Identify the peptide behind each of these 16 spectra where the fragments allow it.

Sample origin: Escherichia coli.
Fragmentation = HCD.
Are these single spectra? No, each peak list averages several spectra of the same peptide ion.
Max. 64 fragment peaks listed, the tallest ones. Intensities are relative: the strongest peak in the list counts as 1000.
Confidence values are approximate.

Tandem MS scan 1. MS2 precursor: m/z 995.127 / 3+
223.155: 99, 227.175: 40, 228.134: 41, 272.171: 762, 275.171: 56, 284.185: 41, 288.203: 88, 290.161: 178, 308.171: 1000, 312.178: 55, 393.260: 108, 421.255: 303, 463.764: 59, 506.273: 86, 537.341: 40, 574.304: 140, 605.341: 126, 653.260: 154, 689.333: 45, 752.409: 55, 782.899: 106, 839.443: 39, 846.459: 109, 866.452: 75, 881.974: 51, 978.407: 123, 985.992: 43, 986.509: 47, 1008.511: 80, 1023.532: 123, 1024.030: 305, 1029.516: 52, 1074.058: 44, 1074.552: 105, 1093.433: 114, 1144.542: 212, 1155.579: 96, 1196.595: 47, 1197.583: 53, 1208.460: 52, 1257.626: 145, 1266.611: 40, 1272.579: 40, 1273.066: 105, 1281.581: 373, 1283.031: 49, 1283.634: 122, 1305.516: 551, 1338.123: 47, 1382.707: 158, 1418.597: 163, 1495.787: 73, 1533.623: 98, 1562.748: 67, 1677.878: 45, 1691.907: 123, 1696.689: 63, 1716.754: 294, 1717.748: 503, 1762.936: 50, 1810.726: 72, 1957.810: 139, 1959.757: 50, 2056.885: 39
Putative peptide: GLHIPAVTHVFN[Deamidated]YDLPDDC[Carbamidomethyl]EDYVHR [firm, 99%]
Peaks accounted for: b3 (308.17); y10 (1305.52); b4 (421.26); b3-H2O (290.16); y11 (1418.60); y10 2+ (653.26); y4 (574.30); PAVTHV internal (605.34); y7 (978.41); y8 (1093.43); a4 (393.26); y21-H2O 2+ (1273.07); y12 (1533.62); PAVTH internal (506.27); y13 (1696.69); b9 2+ (463.76); y2 (312.18); y9 (1208.46); y5 (689.33)

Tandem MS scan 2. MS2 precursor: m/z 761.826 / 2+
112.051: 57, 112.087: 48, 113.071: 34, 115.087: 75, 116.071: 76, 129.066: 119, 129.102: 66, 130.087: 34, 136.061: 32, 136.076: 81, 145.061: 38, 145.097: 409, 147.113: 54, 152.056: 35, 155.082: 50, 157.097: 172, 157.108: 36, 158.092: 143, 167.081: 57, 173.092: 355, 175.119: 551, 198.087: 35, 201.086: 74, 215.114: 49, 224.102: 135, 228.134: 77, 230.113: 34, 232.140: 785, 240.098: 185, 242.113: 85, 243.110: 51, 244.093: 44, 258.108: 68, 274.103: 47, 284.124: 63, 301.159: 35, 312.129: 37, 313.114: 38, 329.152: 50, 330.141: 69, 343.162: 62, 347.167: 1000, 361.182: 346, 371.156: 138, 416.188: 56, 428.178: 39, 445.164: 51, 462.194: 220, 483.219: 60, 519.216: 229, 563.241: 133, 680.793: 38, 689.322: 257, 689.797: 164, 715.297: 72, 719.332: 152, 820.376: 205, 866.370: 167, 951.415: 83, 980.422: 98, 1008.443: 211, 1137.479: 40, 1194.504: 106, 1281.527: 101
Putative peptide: GSPSGEGMTGVTN[Deamidated]N[Deamidated]GR [firm, 99%]
Peaks accounted for: y3 (347.17); y2 (232.14); y1 (175.12); y4 (462.19); y10 (1008.44); y8 (820.38); GV internal (157.10); y14 2+ (689.80); y7 (719.33); y1-NH3 (158.09); PSGE internal (371.16); b3-H2O (224.10); y5 (563.24); y12 (1194.50); y13 (1281.53); b3 (242.11); y9 (951.42); y3-NH3 (330.14); GV-CO internal (129.10); y4-NH3 (445.16); y3-H2O (329.15); y2-NH3 (215.11); immonium R-NH3 (112.09); SGE internal (274.10); GEG internal (244.09); y11 (1137.48); PSGEG internal (428.18); y14-H2O 2+ (680.79); b2 (145.06); y1-H2O (157.11)

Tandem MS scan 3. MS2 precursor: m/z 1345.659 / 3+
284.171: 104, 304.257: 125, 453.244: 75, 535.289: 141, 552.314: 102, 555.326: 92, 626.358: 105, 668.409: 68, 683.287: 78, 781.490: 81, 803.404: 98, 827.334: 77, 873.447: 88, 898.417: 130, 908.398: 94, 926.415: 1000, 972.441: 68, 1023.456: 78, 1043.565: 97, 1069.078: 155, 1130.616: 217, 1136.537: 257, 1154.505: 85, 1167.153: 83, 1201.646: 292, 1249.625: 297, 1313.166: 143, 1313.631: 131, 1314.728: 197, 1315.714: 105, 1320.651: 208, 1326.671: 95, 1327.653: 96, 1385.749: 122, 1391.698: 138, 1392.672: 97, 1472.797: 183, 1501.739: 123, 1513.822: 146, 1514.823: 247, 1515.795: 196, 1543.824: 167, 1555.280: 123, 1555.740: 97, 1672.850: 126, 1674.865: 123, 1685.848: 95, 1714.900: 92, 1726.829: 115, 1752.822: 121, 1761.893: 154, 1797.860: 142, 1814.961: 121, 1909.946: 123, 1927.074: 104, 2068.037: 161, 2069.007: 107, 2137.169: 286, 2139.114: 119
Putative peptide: HSGQSWSGVPIIAAN[Deamidated]M[Oxidation]DTVGTFSMASALASFDILTAVHK [good, 85%] or HSGQSWSGVPIIAAN[Deamidated]MDTVGTFSM[Oxidation]ASALASFDILTAVHK [speculative, 15%]
Peaks accounted for for the first candidate: b9 (926.42); b12 (1249.63); y11 (1201.65); b11 (1136.54); y10 (1130.62); b13 (1320.65); y12 (1314.73); y14 (1472.80); y15 (1543.82); y17 (1761.89); b14 (1391.70); y25-H2O 2+ (1313.63); a9 (898.42); y30 2+ (1555.28); y16 (1674.87); y13 (1385.75); y12 13C (1315.71); y2 (284.17); y9 (1043.57); b9-H2O (908.40); y5 (555.33); y7 (781.49); b10 (1023.46); b6 (683.29); b8 (827.33); y6 (668.41)

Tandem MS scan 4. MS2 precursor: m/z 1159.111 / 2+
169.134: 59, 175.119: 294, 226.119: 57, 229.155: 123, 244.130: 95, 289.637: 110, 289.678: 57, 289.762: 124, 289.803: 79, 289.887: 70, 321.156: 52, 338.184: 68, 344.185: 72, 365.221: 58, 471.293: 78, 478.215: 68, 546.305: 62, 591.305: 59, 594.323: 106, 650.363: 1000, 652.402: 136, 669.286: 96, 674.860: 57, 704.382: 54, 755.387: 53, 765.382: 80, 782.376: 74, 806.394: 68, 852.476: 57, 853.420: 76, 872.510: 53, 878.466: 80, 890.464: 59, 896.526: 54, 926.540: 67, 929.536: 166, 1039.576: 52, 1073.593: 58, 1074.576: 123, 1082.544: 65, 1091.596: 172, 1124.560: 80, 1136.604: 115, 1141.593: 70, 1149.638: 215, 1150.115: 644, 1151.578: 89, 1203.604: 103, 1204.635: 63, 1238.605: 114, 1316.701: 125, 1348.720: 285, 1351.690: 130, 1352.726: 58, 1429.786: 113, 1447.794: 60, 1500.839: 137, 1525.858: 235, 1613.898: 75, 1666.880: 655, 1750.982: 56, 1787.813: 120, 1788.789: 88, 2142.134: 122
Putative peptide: GN[Deamidated]TGENLLALLEGRLDNVVYR [fair, 75%] or GNTGEN[Deamidated]LLALLEGRLDNVVYR [speculative, 15%]
Peaks accounted for for the first candidate: y5 (650.36); p-H2O 2+ (1150.12); y1 (175.12); y9 (1091.60); y16 2+ (929.54); y13-NH3 (1500.84); y11-NH3 (1316.70); y9-NH3 (1074.58); y12-NH3 (1429.79); y10-NH3 (1203.60); b7-H2O (669.29); y6 (765.38); y7 (878.47); b9-H2O (853.42); y14-NH3 (1613.90); b8-H2O (782.38); y2 (338.18); y9-H2O (1073.59); y15 2+ (872.51); y2-NH3 (321.16)

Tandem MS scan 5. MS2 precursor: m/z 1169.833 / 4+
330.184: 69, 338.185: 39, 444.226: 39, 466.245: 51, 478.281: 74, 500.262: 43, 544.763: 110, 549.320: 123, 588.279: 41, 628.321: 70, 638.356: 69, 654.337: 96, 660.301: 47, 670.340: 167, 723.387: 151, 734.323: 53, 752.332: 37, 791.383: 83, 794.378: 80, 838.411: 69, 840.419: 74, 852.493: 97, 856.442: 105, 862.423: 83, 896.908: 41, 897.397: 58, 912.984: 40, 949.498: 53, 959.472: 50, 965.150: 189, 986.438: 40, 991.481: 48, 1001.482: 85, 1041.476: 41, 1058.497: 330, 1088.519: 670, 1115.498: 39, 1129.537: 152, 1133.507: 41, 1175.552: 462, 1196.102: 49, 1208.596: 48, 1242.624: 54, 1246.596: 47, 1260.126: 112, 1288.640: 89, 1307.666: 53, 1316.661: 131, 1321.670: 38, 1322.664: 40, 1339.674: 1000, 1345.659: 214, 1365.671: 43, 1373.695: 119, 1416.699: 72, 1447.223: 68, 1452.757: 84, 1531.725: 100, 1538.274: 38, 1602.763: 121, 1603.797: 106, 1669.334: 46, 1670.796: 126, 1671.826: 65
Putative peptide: HNLIAPATMMQVLQYIAQHDNELNFISMLPLAGYDGSLQYR [firm, 99%]
Peaks accounted for: y12 (1339.67); y9 (1058.50); b25 3+ (965.15); y12 2+ (670.34); y10 (1129.54); y6 (723.39); b23 2+ (1316.66); b5 (549.32); b24 2+ (1373.70); b22 2+ (1260.13); b28-H2O 2+ (1603.80); b15 2+ (856.44); b12 2+ (654.34); y8 (1001.48); y13 (1452.76); b4 (478.28); b22 3+ (840.42); y7 (838.41); b25 2+ (1447.22); y11 (1242.62); b12 (1307.67); b9 (949.50); y3 (466.25); b11 (1208.60); b29 2+ (1669.33); y9-NH3 (1041.48); b16 2+ (912.98); y12-NH3 (1322.66); y2 (338.19); y12-H2O (1321.67); b27-H2O 2+ (1538.27)

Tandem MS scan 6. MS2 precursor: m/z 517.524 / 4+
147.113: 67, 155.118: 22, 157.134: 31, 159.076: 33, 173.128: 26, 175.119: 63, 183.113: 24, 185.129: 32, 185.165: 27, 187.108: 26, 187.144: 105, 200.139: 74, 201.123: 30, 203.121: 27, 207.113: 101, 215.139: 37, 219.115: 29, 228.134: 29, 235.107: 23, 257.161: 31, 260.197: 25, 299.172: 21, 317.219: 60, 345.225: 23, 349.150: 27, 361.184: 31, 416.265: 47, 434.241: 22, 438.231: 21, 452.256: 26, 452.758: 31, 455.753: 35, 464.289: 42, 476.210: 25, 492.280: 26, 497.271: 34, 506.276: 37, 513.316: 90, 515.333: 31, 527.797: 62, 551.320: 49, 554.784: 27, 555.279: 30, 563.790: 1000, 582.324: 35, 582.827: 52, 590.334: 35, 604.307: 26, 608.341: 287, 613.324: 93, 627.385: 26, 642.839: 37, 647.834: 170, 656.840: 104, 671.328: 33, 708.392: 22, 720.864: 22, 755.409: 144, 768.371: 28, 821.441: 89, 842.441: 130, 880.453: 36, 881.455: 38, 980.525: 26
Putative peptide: GRNRGLAQGTDVSFGSFGLK [firm, 99%]
Peaks accounted for: b11 2+ (563.79); y6 (608.34); b13-H2O 2+ (647.83); y7 (755.41); y8 (842.44); b13 2+ (656.84); SF-CO internal (207.11); b12 2+ (613.32); y1 (147.11); y3 (317.22); y5 (551.32); y4 (464.29); b10 2+ (506.28); y6-H2O (590.33); b9 2+ (455.75); b10-H2O 2+ (497.27); GT internal (159.08); LA internal (185.13); LA-CO internal (157.13); b11-NH3 2+ (555.28); b11-H2O 2+ (554.78); GSFG internal (349.15); VS internal (187.11); y2 (260.20); SF internal (235.11); b7-NH3 (708.39); b13 3+ (438.23)

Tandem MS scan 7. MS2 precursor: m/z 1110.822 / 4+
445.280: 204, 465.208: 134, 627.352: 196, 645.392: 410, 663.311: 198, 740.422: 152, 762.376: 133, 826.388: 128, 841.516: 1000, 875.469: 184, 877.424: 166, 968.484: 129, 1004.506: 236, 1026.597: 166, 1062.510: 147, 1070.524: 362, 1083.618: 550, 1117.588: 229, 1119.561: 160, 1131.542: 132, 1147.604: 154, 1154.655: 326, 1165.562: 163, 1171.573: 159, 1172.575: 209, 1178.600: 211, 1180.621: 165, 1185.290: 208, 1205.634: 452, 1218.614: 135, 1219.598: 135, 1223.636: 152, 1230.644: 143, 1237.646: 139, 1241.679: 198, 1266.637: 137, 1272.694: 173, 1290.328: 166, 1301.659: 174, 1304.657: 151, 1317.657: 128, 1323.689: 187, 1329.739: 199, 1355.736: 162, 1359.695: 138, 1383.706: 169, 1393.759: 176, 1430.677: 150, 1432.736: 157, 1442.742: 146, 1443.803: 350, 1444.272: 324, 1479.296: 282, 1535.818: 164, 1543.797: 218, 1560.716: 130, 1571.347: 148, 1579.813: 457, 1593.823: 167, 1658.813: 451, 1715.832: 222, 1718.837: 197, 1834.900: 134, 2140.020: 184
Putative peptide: GNFDLEGLERGIEEVGPNNVPYIVATITSNSAGGQPVSLANLK [good, 90%]
Peaks accounted for: y8 (841.52); y11 (1083.62); b15 (1658.81); y6 (645.39); b20 2+ (1070.52); y12 (1154.66); b16 (1715.83); y16 (1543.80); y4 (445.28); y13 (1241.68); b20 (2140.02); b12 (1301.66); b26-H2O 2+ (1383.71); y10 (1026.60); y14 (1355.74); y29-NH3 2+ (1432.74); b13 (1430.68); y15 (1442.74); b10 (1131.54)

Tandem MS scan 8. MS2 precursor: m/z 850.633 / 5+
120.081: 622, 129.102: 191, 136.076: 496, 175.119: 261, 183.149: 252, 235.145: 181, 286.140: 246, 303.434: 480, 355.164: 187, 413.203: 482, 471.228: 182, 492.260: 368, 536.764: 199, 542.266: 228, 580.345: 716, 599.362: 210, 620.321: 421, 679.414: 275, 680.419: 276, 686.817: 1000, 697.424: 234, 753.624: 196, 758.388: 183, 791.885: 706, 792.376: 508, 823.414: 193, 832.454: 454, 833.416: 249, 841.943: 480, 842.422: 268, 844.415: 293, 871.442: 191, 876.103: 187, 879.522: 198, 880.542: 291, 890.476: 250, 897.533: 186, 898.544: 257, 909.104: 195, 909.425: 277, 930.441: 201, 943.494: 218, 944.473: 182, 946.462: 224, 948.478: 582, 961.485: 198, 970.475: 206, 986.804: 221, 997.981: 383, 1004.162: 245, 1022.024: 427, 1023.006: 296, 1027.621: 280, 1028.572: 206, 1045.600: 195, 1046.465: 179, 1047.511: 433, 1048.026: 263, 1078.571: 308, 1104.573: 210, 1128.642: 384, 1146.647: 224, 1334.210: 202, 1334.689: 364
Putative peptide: HEHQLIDAQN[Deamidated]GQPLPTVDVIFPIVHGTLGEDGSLQGM[Oxidation]LR [good, 90%]
Peaks accounted for: b12 2+ (686.82); b14 2+ (791.89); immonium F (120.08); y18 2+ (948.48); b14 2+ 13C (792.38); PTVD internal (413.20); b19 2+ (1047.51); y19 2+ (1022.02); y5 (620.32); b18 2+ (997.98); y4 (492.26); y20 2+ (1078.57); b19 2+ 13C (1048.03); y1 (175.12); y25 2+ (1334.21); b9 2+ (536.76); b6 (758.39); b8 (944.47)

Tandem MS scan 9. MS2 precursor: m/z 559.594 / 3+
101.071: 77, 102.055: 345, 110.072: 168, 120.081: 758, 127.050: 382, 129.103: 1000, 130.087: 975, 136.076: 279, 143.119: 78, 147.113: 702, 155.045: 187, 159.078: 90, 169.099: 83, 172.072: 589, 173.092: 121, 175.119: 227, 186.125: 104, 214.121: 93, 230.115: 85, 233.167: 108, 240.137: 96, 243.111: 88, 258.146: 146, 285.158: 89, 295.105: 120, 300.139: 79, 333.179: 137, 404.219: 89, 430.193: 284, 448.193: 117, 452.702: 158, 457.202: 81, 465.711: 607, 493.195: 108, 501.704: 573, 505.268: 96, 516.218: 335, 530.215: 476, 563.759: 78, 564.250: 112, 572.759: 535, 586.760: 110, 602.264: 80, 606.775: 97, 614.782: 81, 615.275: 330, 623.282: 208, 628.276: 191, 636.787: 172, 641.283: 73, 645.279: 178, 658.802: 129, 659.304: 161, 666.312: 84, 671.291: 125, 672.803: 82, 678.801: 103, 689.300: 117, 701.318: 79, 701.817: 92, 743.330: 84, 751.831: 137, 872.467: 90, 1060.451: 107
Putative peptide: GNANVVFFDGITAGEK plus a potassium ion in place of a proton (+37.956 Da), site not determined [good, 90%]
Peaks accounted for: y1-H2O (129.10); y1-NH3 (130.09); immonium F (120.08); y1 (147.11); b2 (172.07); immonium E (102.06); b2-NH3 (155.05); y2-H2O (258.15); y3 (333.18); y5 (505.27); y4 (404.22); ANV internal (285.16); b3 (243.11); TAG internal (230.12); y11-H2O 2+ (602.26)

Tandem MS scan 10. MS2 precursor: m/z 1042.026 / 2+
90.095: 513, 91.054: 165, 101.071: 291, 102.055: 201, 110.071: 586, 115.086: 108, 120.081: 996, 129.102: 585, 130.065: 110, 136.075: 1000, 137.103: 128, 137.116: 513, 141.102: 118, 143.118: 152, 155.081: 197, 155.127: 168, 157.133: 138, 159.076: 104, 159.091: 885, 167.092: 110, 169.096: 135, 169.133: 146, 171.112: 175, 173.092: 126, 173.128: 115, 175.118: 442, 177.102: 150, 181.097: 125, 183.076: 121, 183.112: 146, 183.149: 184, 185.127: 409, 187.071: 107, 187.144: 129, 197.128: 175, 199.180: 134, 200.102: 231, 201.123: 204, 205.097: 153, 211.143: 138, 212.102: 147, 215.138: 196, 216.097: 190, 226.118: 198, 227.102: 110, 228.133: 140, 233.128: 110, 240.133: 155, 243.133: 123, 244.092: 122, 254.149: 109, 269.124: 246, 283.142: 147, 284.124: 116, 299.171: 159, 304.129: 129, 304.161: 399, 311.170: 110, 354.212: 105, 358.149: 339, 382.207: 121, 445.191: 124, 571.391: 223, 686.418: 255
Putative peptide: GNWVVIDGGSAPEN[Deamidated]DIVAIR [tentative, 55%]
Peaks accounted for: immonium W (159.09); y1 (175.12); b3 (358.15); y6 (686.42); y5 (571.39); immonium E (102.06)

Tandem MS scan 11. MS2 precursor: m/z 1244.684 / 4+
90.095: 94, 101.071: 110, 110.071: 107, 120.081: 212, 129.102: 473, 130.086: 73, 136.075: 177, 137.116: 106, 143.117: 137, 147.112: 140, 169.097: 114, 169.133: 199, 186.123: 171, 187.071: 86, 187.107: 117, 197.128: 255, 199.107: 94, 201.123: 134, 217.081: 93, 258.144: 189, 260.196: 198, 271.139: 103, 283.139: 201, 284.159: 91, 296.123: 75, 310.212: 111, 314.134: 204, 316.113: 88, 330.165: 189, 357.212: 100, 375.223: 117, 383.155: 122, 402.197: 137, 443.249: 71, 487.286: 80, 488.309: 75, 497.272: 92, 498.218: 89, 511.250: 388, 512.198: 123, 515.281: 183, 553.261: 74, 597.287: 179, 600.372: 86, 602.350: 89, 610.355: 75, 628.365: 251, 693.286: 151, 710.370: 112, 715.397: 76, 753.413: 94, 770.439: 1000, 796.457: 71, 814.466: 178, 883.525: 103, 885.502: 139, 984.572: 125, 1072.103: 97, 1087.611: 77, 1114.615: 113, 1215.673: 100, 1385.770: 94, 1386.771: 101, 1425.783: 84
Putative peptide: GKTDLISVAVEPTDSPVIAQALAGEEIKPGPHKIQGIGAGFIPANLDLK [good, 90%]
Peaks accounted for: y7 (770.44); y1-H2O (129.10); PANLD internal (511.25); PV internal (197.13); b6 (628.37); immonium F (120.08); PTD internal (314.13); PAN internal (283.14); PV-CO internal (169.13); y2 (260.20); TDL internal (330.17); b5 2+ (258.14); b5 (515.28); PTDSPV internal (597.29); b8 (814.47); b2 (186.12); y1 (147.11); b9 (885.50); b4 (402.20); IS internal (201.12); b10 (984.57); SV internal (187.11); y3 (375.22); b2-NH3 (169.10); PVI internal (310.21); immonium Q (101.07); immonium H (110.07); y8 (883.53); AQA internal (271.14); y14 13C (1386.77); y12 (1215.67); y3-H2O (357.21); y21 2+ (1072.10); PT internal (199.11); y14 (1385.77); y7-NH3 (753.41); TD internal (217.08); b5-H2O (497.27); SPV internal (284.16); y5 (602.35); PTDSP internal (498.22); GEE internal (316.11); a6 (600.37); GE internal (187.07); a5 (487.29); y10 (1087.61); b7 (715.40); b6-H2O (610.36); PTD-H2O internal (296.12); y4 (488.31); y1-NH3 (130.09); TDLI internal (443.25); b8-H2O (796.46)

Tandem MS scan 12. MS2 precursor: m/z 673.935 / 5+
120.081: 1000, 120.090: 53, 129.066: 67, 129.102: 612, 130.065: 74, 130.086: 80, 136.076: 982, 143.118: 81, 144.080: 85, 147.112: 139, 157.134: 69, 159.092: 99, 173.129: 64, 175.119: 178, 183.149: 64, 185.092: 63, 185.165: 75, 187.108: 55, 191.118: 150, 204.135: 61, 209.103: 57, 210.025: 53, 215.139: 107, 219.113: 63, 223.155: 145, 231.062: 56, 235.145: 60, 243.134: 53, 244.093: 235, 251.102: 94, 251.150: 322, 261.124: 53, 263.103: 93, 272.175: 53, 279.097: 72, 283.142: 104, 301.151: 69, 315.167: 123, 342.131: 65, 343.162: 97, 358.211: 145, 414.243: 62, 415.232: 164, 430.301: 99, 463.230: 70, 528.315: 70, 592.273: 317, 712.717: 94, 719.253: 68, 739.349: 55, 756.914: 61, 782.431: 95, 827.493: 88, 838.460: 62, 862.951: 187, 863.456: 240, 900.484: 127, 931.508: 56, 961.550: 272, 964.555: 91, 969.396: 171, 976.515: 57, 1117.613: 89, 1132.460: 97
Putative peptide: HLPDEFDDYVANPKPN[Deamidated]GYQSIHTVVLGPGGK [firm, 98%]
Peaks accounted for: immonium F (120.08); immonium Y (136.08); y1-H2O (129.10); b2 (251.15); b5 (592.27); y17 2+ 13C (863.46); y17 2+ (862.95); b8 (969.40); y5 (415.23); y4 (358.21); a2 (223.16); y1 (147.11); ANP internal (283.14); b9 (1132.46); DY-CO internal (251.10); FD internal (263.10); y10 (964.56); y22 2+ (1117.61); y9 (827.49); y1-NH3 (130.09); DY internal (279.10); b4 (463.23); y6 (528.32); PDEFDD internal (719.25); PDE internal (342.13); y2 (204.14); y15 2+ (756.91); DD internal (231.06); y2-NH3 (187.11); b6 (739.35)

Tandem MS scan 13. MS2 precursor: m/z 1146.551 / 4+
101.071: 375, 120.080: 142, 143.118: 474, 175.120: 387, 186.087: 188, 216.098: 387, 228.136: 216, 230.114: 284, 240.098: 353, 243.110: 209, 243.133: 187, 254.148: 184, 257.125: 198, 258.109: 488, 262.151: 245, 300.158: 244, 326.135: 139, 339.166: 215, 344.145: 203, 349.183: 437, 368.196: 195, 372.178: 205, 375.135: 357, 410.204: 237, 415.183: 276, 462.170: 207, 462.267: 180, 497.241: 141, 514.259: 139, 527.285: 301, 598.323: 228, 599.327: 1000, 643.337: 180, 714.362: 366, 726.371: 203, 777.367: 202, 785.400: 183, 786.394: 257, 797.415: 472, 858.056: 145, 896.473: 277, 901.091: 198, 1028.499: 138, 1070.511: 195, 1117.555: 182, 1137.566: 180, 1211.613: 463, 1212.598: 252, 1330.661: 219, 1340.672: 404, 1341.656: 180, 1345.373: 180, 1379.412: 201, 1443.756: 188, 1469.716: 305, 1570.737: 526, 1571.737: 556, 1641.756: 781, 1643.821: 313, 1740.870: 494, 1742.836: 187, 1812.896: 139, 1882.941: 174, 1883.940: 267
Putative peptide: GIEQVAQAVSQM[Oxidation]DQVTQQN[Deamidated]ASLVEEAAVATEQLAN[Deamidated]QADHLSSR [firm, 98%]
Peaks accounted for: y5 (599.33); y15 (1641.76); y14 13C (1571.74); y14 (1570.74); y16 (1740.87); EQ internal (258.11); a2 (143.12); b8 (797.42); y23-H2O 2+ (1211.61); y3 (349.18); y12 (1340.67); y1 (175.12); SQ internal (216.10); immonium Q (101.07); y6 (714.36); EQ-H2O internal (240.10); y13 (1469.72); b5 (527.29); TQ internal (230.11); b9 (896.47); y18 13C (1883.94); y11 (1212.60); y2 (262.15); b3 (300.16); b4-H2O (410.20); b6 (598.32); QV internal (228.14); b7 (726.37); y14-NH3 2+ (777.37); QQ internal (257.13); IE internal (243.13); y7 (785.40); y4 (462.27); y12 13C (1341.66); y18 (1882.94); b17-NH3 (1812.90); y9 (1028.50)

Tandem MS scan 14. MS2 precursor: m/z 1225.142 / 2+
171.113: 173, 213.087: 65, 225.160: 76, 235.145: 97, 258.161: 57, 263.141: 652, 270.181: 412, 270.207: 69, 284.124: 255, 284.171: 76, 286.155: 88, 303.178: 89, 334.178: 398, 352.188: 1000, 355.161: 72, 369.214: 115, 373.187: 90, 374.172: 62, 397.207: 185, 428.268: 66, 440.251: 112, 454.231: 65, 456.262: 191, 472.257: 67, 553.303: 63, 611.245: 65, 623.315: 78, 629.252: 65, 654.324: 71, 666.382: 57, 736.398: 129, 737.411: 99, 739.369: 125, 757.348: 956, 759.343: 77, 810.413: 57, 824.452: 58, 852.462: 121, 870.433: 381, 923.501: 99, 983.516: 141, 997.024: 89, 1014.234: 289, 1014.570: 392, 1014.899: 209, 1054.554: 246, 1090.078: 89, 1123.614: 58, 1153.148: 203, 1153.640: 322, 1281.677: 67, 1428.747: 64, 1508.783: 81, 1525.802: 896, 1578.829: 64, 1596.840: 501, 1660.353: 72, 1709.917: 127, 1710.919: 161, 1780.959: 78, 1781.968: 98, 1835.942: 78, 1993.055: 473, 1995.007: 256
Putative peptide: GIVWPDAIAPFQ[Deamidated]VAILPMNMHK [firm, 99%]
Peaks accounted for: y6 (757.35); b3 (270.18); y7 (870.43); PDA internal (284.12); y9 (1054.55); b4 (456.26); y3-H2O (397.21); b2 (171.11); y15 (1710.92); y8 (983.52); b7 (739.37); b8 (852.46); b9 (923.50); y16 (1781.97); y2 (284.17); a4 (428.27); PMNMH internal (611.25); PFQ[Deamidated] internal (374.17)

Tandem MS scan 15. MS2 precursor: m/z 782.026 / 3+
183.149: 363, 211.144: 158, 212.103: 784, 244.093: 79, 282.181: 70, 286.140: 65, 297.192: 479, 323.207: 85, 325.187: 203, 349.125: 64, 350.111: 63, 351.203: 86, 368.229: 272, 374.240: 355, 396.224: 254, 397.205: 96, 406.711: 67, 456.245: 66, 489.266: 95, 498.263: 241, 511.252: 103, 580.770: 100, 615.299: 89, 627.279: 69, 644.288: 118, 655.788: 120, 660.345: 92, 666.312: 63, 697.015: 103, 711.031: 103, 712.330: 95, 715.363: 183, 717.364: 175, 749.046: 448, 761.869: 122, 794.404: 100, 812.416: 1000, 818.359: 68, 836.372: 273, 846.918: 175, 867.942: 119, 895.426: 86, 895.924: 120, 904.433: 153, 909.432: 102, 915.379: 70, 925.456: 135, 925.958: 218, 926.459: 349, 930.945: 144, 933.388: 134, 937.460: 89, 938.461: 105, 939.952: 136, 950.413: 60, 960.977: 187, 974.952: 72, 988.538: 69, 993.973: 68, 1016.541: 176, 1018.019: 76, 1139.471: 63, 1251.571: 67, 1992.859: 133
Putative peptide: GPLADGIVIT[Phospho]PS[Phospho]HNPPEDGGIK [good, 90%]
Peaks accounted for: y8 (812.42); y4 (374.24); y9 (926.46); y7 (715.36); b6 (511.25); y9-NH3 (909.43); y8-H2O (794.40); PLAD internal (397.21); y5 (489.27); y12-H3PO4 2+ (615.30); ADG internal (244.09); PLA internal (282.18); y8 2+ (406.71); DGI internal (286.14)

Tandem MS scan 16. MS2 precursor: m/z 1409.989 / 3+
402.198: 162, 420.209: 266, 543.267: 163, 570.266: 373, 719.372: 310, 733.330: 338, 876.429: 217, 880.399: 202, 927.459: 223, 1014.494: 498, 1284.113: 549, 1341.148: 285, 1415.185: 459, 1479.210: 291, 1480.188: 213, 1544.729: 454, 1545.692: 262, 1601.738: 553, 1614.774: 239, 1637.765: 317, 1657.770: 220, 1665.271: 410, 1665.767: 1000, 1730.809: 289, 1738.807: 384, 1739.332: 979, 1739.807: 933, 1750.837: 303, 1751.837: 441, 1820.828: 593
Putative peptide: GVSGTWYFGAN[Deamidated]MEFIGATMQQTVHAEQSAISHAWLSGEK [fair, 75%] or GVSGTWYFGANMEFIGATMQQTVHAEQ[Deamidated]SAISHAWLSGEK [speculative, 15%]
Peaks accounted for for the first candidate: y31 2+ (1665.77); y32 2+ (1739.33); y32 2+ 13C (1739.81); y33 2+ (1820.83); y29 2+ (1601.74); y24 2+ (1284.11); y9 (1014.49); y16 13C (1751.84); b6-H2O (570.27); b7-H2O (733.33); y6 (719.37); y16 (1750.84); y32-NH3 2+ (1730.81); y4 (420.21); y8 (927.46); b8-H2O (880.40); b5 (402.20)